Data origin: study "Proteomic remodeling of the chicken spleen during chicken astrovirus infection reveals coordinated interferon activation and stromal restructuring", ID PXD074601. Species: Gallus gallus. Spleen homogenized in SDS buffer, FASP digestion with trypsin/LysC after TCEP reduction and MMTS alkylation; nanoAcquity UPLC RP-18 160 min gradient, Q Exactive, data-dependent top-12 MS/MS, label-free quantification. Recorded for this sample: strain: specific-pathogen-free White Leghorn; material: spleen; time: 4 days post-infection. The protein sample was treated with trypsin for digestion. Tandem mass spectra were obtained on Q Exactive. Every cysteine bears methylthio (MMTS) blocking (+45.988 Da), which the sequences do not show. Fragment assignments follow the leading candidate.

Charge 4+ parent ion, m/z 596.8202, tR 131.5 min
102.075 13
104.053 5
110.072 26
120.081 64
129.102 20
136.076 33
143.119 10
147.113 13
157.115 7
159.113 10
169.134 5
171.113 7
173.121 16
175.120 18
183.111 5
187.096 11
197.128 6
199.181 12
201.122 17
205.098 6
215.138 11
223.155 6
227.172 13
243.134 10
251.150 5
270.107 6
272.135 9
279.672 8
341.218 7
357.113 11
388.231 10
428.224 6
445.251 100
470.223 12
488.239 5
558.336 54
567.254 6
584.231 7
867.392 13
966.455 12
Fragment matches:
m/z 110.072: imm(H)
m/z 120.081: imm(F)
m/z 143.119: internal-GI-CO
m/z 171.113: internal-GI
m/z 175.120: y1+
m/z 183.111: b2-H2O+
m/z 197.128: internal-TI-H2O
m/z 201.122: b2+
m/z 215.138: internal-TI
m/z 272.135: y2-NH3+
m/z 279.672: y5++
m/z 341.218: internal-GIIG
m/z 388.231: y3+
m/z 428.224: y4-NH3+
m/z 445.251: y4+
m/z 470.223: b5-H2O+
m/z 488.239: b5+
m/z 558.336: y5+
Peptide: ISGETIFVTAQHEATAGIIGVNR
P(correct): 90%
Modified residues: none; Formula: C104H170N30O34; Bond coverage: 6 of 22; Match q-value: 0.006; Residues the ladder does not order: I1-S2, G3-T5, I6-I18, V21-N22